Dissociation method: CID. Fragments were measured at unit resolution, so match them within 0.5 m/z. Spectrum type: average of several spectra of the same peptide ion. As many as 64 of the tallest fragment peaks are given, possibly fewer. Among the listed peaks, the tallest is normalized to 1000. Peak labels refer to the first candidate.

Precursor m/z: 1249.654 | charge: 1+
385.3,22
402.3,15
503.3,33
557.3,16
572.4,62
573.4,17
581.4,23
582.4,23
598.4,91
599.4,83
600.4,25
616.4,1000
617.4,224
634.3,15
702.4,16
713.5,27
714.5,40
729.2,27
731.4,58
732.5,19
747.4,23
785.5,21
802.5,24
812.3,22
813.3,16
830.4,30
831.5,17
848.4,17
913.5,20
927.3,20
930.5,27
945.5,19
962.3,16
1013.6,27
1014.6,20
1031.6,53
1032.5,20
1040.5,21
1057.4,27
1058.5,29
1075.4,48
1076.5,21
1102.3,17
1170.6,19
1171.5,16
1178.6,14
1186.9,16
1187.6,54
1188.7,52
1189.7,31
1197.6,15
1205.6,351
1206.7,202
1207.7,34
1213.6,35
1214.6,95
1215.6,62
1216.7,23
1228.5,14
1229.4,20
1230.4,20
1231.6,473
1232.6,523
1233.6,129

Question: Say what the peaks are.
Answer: 616.4 is y5 | 731.4 is y6 | 930.5 is y8 | 1031.6 is y9 | 598.4 is y5-H2O | 830.4 is b8-H2O | 1231.6 is prec-H2O | 1232.6 is prec-NH3 | 617.4 is y5 M+1 | 732.5 is y6 M+1 | 831.5 is b8-H2O M+1 | 1032.5 is y9 M+1

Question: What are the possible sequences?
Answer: AFTQADLTNLR (99%)

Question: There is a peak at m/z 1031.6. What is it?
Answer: The annotation at m/z 1031.6 is y9, which stands for the last 9 residues (TQADLTNLR), charge 1+.